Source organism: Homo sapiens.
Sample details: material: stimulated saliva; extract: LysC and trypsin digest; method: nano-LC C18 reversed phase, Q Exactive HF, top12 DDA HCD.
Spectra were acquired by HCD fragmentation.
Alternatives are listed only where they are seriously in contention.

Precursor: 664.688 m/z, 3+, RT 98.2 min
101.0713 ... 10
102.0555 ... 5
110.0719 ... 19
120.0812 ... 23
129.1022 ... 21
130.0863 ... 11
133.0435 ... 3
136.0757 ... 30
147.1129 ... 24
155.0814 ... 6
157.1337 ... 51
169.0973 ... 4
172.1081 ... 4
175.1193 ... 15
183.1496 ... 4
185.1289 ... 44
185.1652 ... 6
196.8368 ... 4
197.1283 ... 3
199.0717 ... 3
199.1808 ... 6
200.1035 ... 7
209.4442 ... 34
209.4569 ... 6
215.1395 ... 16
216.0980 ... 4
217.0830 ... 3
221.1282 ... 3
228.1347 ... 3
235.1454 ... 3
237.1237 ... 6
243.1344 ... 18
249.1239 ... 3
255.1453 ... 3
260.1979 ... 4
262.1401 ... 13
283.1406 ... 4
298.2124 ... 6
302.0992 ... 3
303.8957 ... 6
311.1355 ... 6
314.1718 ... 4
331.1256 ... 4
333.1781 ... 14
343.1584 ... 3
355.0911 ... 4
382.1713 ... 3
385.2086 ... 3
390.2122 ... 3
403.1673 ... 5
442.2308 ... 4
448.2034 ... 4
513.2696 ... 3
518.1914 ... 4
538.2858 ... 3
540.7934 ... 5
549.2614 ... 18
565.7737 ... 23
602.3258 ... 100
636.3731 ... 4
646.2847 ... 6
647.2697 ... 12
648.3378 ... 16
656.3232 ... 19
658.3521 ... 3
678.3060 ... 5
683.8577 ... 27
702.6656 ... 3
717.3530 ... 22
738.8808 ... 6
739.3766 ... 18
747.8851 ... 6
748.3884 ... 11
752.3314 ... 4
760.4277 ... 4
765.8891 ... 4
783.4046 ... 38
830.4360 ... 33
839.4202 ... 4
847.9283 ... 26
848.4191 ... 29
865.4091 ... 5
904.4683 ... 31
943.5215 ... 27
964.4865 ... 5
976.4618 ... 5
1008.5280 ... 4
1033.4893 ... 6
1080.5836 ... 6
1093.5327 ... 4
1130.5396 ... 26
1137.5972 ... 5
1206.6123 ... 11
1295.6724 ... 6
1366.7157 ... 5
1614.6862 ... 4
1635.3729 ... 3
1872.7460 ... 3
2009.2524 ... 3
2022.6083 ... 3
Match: ALLEAQAGTGHIIDPATSAR [0.99]
Modifications: none | Formula: C85H142N26O29 | Theoretical neutral mass: 1991.0436 Da | Bond coverage: 13 of 19 | Protein match: Plectin (PLEC, Q15149) | Observed mass: 1991.042 Da | Residues whose order the peaks leave open: A1-L2, G8-T9, P15-A19
Peak labels: 175.1193 y1 | 602.3258 y6 | 717.3530 y7 | 830.4360 y8 | 943.5215 y9 | 1080.5836 y10 | 540.7934 y10²⁺ | 1137.5972 y11 | 1295.6724 y13 | 648.3378 y13²⁺ | 1366.7157 y14 | 683.8577 y14²⁺ | 747.8851 y15²⁺ | 783.4046 y16²⁺ | 847.9283 y17²⁺ | 904.4683 y18²⁺ | 185.1289 b2 | 298.2124 b3 | 738.8808 y15-H2O²⁺ | 739.3766 y15-NH3²⁺ | 839.4202 y17-NH3²⁺ | 157.1337 a2 | 169.0973 PA internal | 172.1081 AQ-CO internal | 200.1035 AQ internal | 215.1395 LE-CO internal | 216.0980 GTG internal | 243.1344 LE internal | 314.1718 LEA internal | 442.2308 LEAQ internal | 101.0713 Imm-Q | 102.0555 Imm-E | 110.0719 Imm-H | 748.3884 y15²⁺ isotope